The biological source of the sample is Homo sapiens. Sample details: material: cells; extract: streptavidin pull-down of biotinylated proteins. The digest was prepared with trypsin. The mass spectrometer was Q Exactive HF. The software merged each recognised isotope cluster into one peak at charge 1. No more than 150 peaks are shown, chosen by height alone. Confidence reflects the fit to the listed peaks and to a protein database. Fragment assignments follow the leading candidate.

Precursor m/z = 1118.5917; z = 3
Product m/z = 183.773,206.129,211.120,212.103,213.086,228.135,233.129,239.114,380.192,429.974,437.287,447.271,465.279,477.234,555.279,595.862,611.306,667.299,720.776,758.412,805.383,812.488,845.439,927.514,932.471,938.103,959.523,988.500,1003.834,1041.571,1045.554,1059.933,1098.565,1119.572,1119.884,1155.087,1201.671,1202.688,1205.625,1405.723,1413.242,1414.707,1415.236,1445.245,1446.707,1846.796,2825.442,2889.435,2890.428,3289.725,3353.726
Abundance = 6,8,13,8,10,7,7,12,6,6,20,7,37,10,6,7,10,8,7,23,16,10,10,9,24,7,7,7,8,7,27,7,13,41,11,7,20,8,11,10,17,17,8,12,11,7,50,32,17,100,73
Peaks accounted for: b4-H2O (447.27); b4 (465.28); y7 (758.41); y8 (845.44); y9 (932.47); y10 (1045.55); b20^2 (1155.09); y11 (1201.67); y26^2 (1445.25); y26-CH4SO (2825.44); y26 (2889.44); y26 M+1 (2890.43); prec (3353.73)
Peptide call: IITHPNFNGNTLDNDIM[Oxidation]LIK[Dimethyl]LSSPATLNSR
How sure: 40%
Neutral mass: 3352.753 Da